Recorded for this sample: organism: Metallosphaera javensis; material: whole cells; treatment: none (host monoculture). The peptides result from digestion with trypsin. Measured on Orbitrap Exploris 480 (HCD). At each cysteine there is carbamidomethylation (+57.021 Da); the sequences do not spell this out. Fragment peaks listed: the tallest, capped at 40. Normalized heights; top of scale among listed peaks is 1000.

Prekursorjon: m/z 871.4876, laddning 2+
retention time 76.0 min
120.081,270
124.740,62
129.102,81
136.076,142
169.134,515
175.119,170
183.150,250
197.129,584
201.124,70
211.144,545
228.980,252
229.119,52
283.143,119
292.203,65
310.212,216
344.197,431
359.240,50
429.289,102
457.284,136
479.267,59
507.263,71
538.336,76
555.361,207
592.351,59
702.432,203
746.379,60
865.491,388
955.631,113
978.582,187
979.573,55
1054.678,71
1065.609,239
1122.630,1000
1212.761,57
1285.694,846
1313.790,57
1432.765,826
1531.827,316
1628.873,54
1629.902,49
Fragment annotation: immonium F = 120.081, immonium Y = 136.076, int(PV-CO) = 169.134, y(1)+ = 175.119, a(2)+ = 183.150, int(PV) = 197.129, int(SL) = 201.124, b(2)+ = 211.144, b(3)-H2O+ = 292.203, b(3)+ = 310.212, int(PVF) = 344.197, y(3)+ = 359.240, a(4)+ = 429.289, b(4)+ = 457.284, int(PVFY) = 507.263, y(5)-NH3+ = 538.336, y(5)+ = 555.361, y(6)+ = 702.432, b(7)-H2O+ = 746.379, y(7)+ = 865.491, y(8)+ = 978.582, y(9)+ = 1065.609, y(10)+ = 1122.630, y(11)+ = 1285.694, y(12)+ = 1432.765, y(13)+ = 1531.827, y(14)+ = 1628.873
Suggested sequence: IPVFYGSLYFPVAIR (almost certain, 99%)
Elemental formula: C88H128N18O19
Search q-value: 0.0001